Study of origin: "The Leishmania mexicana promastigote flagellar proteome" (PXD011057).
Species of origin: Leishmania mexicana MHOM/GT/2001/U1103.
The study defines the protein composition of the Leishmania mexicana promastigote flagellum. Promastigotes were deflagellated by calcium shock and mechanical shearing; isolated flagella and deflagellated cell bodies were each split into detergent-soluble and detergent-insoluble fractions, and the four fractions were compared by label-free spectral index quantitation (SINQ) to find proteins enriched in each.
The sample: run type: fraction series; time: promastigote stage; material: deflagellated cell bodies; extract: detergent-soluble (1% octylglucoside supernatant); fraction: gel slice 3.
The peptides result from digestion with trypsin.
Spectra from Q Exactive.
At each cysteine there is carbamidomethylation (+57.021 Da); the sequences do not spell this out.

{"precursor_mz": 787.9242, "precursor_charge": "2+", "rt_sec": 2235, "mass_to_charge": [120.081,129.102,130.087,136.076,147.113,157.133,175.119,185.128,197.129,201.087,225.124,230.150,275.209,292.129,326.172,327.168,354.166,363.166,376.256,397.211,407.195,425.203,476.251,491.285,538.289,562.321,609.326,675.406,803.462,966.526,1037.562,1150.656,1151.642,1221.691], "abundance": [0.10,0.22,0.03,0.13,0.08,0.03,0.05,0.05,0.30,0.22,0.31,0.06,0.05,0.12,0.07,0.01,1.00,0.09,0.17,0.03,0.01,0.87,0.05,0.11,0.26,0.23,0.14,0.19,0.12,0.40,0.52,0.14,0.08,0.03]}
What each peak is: 147.113 = y1 +K | 275.209 = y2 +K | 376.256 = y3 +T | 491.285 = y4 +D | 562.321 = y5 +A | 675.406 = y6 +I | 803.462 = y7 +Q | 966.526 = y8 +Y | 1037.562 = y9 +A | 1150.656 = y10 +L | 1221.691 = y11 +A | 225.124 = b2 +(-17.03)-QI | 354.166 = b3 +E | 425.203 = b4 +A | 538.289 = b5 +L | 609.326 = b6 +A | 129.102 = y1-H2O | 130.087 = y1-NH3 | 407.195 = b4-H2O | 197.129 = a2 | 326.172 = a3 | 397.211 = a4 | 157.133 = internal-AL-CO | 185.128 = internal-AL | 201.087 = internal-EA | 230.150 = internal-TK | 292.129 = internal-YQ | 363.166 = internal-AYQ | 476.251 = internal-LAYQ | 136.076 = Imm-Y
Candidate: (-17.03)-QIEALAYQIADTKK [very strong, 99%]
Error: -0.8 ppm
Share of listed intensity explained: 96%
Cleavages seen: 12 of 13
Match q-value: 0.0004
Protein: Lysine--tRNA ligase (LMXM_15_0230, E9AQ24)
Neutral mass: 1573.834 Da